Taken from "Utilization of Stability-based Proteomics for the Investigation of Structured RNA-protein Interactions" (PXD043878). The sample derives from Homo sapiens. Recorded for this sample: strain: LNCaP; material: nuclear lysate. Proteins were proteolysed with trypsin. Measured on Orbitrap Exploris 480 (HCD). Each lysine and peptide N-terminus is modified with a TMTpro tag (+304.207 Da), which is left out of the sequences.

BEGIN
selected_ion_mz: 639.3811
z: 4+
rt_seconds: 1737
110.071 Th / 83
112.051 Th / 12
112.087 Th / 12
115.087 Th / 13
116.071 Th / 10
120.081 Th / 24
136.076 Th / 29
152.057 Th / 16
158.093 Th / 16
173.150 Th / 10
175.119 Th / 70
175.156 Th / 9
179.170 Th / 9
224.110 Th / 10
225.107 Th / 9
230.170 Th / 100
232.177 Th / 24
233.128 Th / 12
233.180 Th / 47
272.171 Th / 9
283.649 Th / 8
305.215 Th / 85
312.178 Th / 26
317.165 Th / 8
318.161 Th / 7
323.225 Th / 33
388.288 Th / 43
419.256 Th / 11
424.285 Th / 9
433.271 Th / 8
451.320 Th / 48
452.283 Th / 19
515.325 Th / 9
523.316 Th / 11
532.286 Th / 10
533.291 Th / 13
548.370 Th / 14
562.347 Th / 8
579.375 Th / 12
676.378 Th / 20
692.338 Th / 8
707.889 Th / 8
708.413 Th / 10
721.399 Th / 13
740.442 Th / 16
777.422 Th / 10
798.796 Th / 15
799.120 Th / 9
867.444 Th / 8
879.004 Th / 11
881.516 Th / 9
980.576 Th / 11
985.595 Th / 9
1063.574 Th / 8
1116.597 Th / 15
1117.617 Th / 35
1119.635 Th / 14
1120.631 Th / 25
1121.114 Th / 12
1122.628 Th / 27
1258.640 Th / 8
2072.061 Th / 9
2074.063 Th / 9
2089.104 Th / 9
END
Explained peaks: {"y1": 451.32, "y2": 579.38, "y3": 708.41, "y5³⁺": 419.26, "b1": 452.28, "b2": 523.32, "b5": 867.44, "b7²⁺": 707.89, "y2-NH3": 562.35, "a1": 424.29, "F immonium": 120.08, "whole tag": 305.22}
Suggested sequence: FADTQKDKEQK
Chance of being right: 90%
PTMs: only the fixed ones; Chemical formula: C89[13C]28H192N20[15N]8O33; Calculated mass: 2553.4909 Da; Intensity explained: 21%; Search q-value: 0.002; Organism: Homo sapiens; Neutral mass: 2553.495 Da